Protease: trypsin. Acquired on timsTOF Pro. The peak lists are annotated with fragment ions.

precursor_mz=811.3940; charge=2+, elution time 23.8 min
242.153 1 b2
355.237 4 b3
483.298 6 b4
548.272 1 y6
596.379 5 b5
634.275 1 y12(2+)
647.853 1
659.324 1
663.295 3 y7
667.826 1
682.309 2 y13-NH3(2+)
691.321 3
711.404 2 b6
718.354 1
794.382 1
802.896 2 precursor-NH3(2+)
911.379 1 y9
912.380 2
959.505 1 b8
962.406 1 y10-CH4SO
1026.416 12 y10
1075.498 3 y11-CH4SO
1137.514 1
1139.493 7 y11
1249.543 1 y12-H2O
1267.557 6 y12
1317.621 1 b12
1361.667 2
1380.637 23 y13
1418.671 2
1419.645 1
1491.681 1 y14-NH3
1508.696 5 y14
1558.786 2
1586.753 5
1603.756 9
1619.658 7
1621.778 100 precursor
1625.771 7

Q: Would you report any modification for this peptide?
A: Yes. Present: oxidation on M8.

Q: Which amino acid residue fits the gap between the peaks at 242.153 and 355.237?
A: Observed difference: 113.084. Matching residue: leucine or isoleucine (L/I). Residue mass: 113.084.

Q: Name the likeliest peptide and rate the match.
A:
#1 LQLQLDTM[Oxidation]DGDAASK [99%]

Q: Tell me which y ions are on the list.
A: y6, y7, y9, y10, y11, y12, y13 and y14.

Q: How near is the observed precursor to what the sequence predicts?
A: Theoretical m/z 811.3905; mass error +4.3 ppm.